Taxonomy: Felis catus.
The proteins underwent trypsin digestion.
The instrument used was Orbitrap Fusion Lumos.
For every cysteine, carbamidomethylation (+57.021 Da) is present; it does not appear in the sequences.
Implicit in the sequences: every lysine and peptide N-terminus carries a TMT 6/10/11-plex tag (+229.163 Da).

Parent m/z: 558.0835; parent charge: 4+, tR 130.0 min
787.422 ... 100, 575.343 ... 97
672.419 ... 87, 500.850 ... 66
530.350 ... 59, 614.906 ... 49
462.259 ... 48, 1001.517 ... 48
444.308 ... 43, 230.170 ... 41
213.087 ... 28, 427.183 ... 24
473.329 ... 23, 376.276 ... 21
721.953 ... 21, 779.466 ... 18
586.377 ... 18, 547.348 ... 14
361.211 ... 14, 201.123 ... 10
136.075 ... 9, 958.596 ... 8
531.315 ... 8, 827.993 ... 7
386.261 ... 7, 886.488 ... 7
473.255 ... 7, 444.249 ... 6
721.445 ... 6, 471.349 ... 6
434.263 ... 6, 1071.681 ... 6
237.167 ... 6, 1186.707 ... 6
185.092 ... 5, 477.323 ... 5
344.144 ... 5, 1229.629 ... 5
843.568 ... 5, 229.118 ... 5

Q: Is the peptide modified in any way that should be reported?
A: None to report.

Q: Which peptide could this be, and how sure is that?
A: MTLPDVDLDLKGPK, 0.99

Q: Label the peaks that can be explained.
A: y1 376.276, y2 473.329, y2^2+ 237.167, y3 530.350, y4^2+ 444.308, y5^2+ 500.850, y7^2+ 614.906, y8^2+ 672.419, y9^2+ 721.953, y10^2+ 779.466, y11^2+ 827.993, b1 361.211, b2 462.259, b3 575.343, b5 787.422, b6 886.488, b7 1001.517, b9 1229.629, b2-H2O 444.249, a2 434.263, a3 547.348, PD-CO internal 185.092, DL-CO internal 201.123, PD internal 213.087, DL internal 229.118, DLD internal 344.144, PDVD internal 427.183, LK internal 471.349, DLK internal 586.377, cleaved tag 230.170

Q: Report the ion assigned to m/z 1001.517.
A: At m/z 1001.517 the ion is b7, which denotes the first 7 residues (MTLPDVD), charge 1+.